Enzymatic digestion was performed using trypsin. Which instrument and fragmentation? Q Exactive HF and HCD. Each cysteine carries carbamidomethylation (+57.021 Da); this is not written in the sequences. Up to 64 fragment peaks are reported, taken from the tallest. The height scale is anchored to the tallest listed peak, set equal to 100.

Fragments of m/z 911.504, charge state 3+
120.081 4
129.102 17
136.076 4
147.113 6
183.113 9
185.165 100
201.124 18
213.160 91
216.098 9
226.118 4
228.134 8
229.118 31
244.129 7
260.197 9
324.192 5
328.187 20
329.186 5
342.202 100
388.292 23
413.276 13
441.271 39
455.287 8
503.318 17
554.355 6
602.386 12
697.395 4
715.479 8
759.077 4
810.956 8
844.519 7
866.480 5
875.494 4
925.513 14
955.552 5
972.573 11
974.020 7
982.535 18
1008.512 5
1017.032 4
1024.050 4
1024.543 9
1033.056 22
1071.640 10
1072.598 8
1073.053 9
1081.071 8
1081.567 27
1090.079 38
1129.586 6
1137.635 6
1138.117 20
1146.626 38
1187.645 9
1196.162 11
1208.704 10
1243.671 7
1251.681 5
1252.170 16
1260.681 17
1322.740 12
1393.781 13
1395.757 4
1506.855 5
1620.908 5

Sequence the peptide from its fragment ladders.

Since the precursor at m/z 911.504 has charge 3+, its neutral mass is 2731.490 Da.

The y series is read from the C-terminus and starts from water plus a proton (19.018):
y1 147.113: +128.095 = K
y2 260.197: +113.084 = L/I
y3 388.292: +128.095 = K
y4 503.318: +115.026 = D
y5 602.386: +99.068 = V
y6 715.479: +113.093 = L/I
y7 844.519: +129.040 = E
y8 972.573: +128.054 = Q
y9 1071.640: +99.067 = V
y10 1208.704: +137.064 = H
y11 1322.740: +114.036 = N
y12 1393.781: +71.041 = A
y13 1506.855: +113.074 = L/I
y14 1620.908: +114.053 = N
From the last y ion up to MH+: 1111.59 = a gap of unknown composition

b ions: N-terminus first, starting mass one proton (1.007):
b2 213.160: +212.153 = possibly L/I + V (order not shown)
b3 342.202: +129.042 = E
b4 441.271: +99.069 = V
b5 554.355: +113.084 = L/I

From b 554.355, y 1620.908 and the neutral mass: 558.24 = a gap of unknown composition

These singly charged ions give only part of the sequence: [212.153 Da]EVL[558.24 Da]NLANHVQELVDKLK. L stands for leucine or isoleucine, which have the same mass.

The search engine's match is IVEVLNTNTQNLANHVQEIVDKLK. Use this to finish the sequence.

212.153: IV, 212.152 by calculation
558.24: NTNTQ, 558.240 by calculation
Calculated mass 2731.487 Da; observed 2731.490 Da.

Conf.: 99%
What each peak is:
- 129.102: y1-18
- 147.113: y1
- 185.165: a2
- 201.124: internal VE-28
- 213.160: b2
- 216.098: internal NT
- 228.134: internal LN
- 229.118: internal VE
- 244.129: internal DK
- 260.197: y2
- 324.192: b3-18
- 328.187: internal VEV
- 342.202: b3
- 388.292: y3
- 413.276: a4
- 441.271: b4
- 503.318: y4
- 554.355: b5
- 602.386: y5
- 697.395: y12^2
- 715.479: y6
- 810.956: y14^2
- 844.519: y7
- 866.480: y15-17^2
- 925.513: y16^2
- 955.552: y8-17
- 972.573: y8
- 974.020: y17-17^2
- 982.535: y17^2
- 1024.050: y18-18^2
- 1024.543: y18-17^2
- 1033.056: y18^2
- 1071.640: y9
- 1081.071: y19-18^2
- 1081.567: y19-17^2
- 1090.079: y19^2
- 1138.117: y20-17^2
- 1146.626: y20^2
- 1187.645: y21-17^2
- 1196.162: y21^2
- 1208.704: y10
- 1251.681: y22-18^2
- 1252.170: y22-17^2
- 1260.681: y22^2
- 1322.740: y11
- 1393.781: y12
- 1506.855: y13
- 1620.908: y14